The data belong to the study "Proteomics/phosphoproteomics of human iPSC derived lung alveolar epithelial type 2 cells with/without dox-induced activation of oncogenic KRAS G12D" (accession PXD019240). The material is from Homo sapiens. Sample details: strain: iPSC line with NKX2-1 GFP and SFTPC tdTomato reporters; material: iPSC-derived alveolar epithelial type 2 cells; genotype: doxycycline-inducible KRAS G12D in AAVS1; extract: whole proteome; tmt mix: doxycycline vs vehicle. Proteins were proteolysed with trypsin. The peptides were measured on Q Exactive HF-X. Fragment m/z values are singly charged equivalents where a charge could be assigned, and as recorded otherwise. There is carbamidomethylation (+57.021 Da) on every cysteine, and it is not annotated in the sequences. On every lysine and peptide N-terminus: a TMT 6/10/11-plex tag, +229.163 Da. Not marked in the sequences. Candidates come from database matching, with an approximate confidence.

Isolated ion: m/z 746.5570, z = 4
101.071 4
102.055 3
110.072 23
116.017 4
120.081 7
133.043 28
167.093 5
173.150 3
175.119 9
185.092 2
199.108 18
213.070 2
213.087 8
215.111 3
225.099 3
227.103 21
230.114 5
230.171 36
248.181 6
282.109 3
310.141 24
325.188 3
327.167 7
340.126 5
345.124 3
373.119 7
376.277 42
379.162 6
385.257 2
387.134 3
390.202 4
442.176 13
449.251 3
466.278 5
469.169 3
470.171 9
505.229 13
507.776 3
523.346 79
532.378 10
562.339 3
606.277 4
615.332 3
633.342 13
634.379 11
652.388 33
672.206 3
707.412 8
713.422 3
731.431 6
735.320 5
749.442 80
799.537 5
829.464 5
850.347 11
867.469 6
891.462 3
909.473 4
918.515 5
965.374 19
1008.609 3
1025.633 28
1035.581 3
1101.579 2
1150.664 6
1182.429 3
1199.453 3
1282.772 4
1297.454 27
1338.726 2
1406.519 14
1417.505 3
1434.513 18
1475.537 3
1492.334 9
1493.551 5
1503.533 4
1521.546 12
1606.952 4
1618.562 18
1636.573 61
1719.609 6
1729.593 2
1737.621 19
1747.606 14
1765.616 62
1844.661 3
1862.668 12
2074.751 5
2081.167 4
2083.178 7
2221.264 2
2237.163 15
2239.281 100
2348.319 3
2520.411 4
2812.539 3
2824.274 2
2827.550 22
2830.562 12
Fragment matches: imm. E at 102.055, imm. H at 110.072, imm. F at 120.081, imm. C(cam) at 133.043, PD-CO internal at 185.092, EP-CO internal at 199.108, PD internal at 213.087, HS internal at 225.099, EP internal at 227.103, intact tag at 230.171, PPD internal at 310.141, DHS internal at 340.126, PDC internal at 373.119, y1 at 376.277, CPE internal at 387.134, b1 at 390.202, HSDE internal at 469.169, PPDC internal at 470.171, b2 at 505.229, y2 at 523.346, b3 at 606.277, y3-H2O at 634.379, y3 at 652.388, y4-H2O at 731.431, b4 at 735.320, y4 at 749.442, b5 at 850.347, y5-H2O at 891.462, y5 at 909.473, b6 at 965.374, b8 at 1182.429, b9 at 1297.454, a10 at 1406.519, b10 at 1434.513, a11 at 1493.551, b11-H2O at 1503.533, b11 at 1521.546, b12-H2O at 1618.562, b12 at 1636.573, a13 at 1737.621, b13-H2O at 1747.606, b13 at 1765.616, b14-H2O at 1844.661, b14 at 1862.668, b16 at 2074.751
Top candidate: CDTEDDCGDHSDEPPDCPEFK
Conf.: 99%
Mods: only the fixed ones | Explained intensity: 66% | Bonds covered: 18 of 20 | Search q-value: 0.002 | Source protein: Prolow-density lipoprotein receptor-related protein 1 (LRP1, Q07954) | Residues: 3353-3373 | Measured neutral mass: 2982.199 Da | Order not fixed by the main ion series: C7-G8, P15-D16